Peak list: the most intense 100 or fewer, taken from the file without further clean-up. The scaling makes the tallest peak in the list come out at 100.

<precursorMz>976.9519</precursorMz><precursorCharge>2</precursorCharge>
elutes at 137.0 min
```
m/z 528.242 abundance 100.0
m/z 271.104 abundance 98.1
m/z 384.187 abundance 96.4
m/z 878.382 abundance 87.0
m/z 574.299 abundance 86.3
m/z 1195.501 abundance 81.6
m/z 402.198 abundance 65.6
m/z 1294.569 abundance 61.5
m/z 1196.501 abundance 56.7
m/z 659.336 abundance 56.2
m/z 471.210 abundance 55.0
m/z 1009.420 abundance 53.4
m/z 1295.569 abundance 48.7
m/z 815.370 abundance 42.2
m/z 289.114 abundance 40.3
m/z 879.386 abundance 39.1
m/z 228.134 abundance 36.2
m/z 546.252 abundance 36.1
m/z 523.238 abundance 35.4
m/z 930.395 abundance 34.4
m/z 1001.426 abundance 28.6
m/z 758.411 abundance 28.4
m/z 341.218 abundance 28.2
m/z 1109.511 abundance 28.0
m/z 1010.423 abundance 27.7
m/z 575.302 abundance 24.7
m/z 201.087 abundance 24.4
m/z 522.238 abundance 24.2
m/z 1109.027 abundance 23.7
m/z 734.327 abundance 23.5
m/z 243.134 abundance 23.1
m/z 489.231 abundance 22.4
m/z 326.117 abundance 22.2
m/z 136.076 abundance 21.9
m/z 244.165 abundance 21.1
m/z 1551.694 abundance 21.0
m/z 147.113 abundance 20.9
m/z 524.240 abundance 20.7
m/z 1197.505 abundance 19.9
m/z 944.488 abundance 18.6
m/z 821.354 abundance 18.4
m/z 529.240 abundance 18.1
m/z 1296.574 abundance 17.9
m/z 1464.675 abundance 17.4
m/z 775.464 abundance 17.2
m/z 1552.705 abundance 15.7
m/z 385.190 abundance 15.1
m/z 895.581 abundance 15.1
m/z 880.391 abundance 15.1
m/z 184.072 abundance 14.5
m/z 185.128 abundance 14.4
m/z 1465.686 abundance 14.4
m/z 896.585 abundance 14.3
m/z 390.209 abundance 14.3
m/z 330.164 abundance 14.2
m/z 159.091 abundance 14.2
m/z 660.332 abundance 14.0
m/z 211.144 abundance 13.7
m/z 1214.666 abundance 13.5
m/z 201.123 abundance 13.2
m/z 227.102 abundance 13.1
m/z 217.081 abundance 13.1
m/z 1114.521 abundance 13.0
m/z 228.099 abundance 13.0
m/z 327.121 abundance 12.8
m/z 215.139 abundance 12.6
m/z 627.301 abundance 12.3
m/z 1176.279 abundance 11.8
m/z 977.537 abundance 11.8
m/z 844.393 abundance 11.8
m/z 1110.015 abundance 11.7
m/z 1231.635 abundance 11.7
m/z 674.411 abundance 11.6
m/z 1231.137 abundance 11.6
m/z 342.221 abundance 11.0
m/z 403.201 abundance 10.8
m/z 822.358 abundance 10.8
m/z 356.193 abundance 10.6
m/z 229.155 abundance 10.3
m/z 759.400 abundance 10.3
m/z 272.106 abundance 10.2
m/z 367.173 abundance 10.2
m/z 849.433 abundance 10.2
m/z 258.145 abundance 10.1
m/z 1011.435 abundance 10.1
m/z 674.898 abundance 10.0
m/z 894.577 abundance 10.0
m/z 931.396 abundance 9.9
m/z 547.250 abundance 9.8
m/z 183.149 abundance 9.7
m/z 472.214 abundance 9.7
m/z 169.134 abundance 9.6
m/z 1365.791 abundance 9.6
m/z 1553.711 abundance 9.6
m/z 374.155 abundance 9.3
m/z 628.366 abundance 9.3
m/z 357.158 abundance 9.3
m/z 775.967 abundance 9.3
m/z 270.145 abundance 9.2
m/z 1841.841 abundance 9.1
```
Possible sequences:
* [Carbamyl]-SASLSGIVWMGSC[Carbamidomethyl]PSGWK - fairly confident, 90%
PTMs: carbamylation on the N-terminus and carbamidomethylation on C13
Calculated mass: 1951.8921 Da
Backbone bonds with an ion: 13 of 17
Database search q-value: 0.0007
Precursor neutral mass: 1951.889 Da
Order not fixed by the main ion series: S1-S3, P14-S15, G16-W17
Fragment matches: 147.113 is y1, 159.091 is imm(W), 184.072 is b2-H2O, 201.123 is internal SL, 258.145 is internal LSG, 271.104 is b3-H2O, 272.106 is b3-H2O 13C, 289.114 is b3, 384.187 is b4-H2O, 385.190 is b4-H2O 13C, 390.209 is y3, 402.198 is b4, 403.201 is b4 13C, 489.231 is b5, 528.242 is b6-H2O, 546.252 is b6, 574.299 is y5, 575.302 is y5 13C, 659.336 is b7, 734.327 is y6, 758.411 is b8, 821.354 is y7, 822.358 is y7 13C, 878.382 is y8, 879.386 is y8 13C, 880.391 is y8 13C2, 944.488 is b9, 1009.420 is y9, 1010.423 is y9 13C, 1011.435 is y9 13C2, 1195.501 is y10, 1196.501 is y10 13C, 1197.505 is y10 13C2, 1294.569 is y11, 1295.569 is y11 13C, 1296.574 is y11 13C2, 1464.675 is y13, 1465.686 is y13 13C, 1551.694 is y14, 1552.705 is y14 13C, 1553.711 is y14 13C2

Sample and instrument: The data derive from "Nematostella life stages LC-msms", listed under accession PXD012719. Species sampled: Nematostella vectensis. The sample was digested using trypsin. MS/MS on Q Exactive, fragmentation by HCD.